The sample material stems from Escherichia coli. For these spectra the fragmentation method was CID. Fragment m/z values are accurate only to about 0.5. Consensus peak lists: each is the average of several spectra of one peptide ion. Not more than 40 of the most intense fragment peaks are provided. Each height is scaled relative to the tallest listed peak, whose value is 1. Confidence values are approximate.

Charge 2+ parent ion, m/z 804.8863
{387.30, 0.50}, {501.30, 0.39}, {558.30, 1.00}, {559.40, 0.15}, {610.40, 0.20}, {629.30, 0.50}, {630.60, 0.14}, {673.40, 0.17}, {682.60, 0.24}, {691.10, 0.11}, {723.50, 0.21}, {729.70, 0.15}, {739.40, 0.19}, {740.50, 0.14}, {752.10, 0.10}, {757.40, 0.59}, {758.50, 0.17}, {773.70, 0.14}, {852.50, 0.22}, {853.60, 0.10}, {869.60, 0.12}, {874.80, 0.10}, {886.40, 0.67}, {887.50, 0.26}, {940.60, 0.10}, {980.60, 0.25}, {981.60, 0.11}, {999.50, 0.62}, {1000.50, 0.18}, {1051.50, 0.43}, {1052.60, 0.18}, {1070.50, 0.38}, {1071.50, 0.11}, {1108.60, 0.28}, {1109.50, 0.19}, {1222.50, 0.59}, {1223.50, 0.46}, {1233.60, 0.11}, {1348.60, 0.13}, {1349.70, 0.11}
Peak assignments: 387.30 -> y3 | 501.30 -> y4 | 558.30 -> y5 | 559.40 -> y5 isotope | 610.40 -> b5 | 629.30 -> y6 | 723.50 -> b6 | 739.40 -> y7-H2O or y13-H2O 2+ | 757.40 -> y7 | 758.50 -> y7 isotope | 852.50 -> b7 | 853.60 -> b7 isotope | 886.40 -> y8 | 887.50 -> y8 isotope | 980.60 -> b8 | 981.60 -> b8 isotope | 999.50 -> y9 | 1000.50 -> y9 isotope | 1051.50 -> b9 | 1070.50 -> y10 | 1071.50 -> y10 isotope | 1108.60 -> b10 | 1109.50 -> b10 isotope | 1222.50 -> b11 | 1223.50 -> b11 isotope | 1233.60 -> y11 | 1348.60 -> y12 | 1349.70 -> y12 isotope
Call: IFDYALEQAGNPDR (prob. 99%)
Modifications: none
Bond coverage: 10 of 13
Protein match: Pyrimidine 5'-nucleotidase YjjG (yjjG, P0A8Y1)
Protein's organism: Escherichia coli
Residues whose order the peaks leave open: I1-F2, P12-R14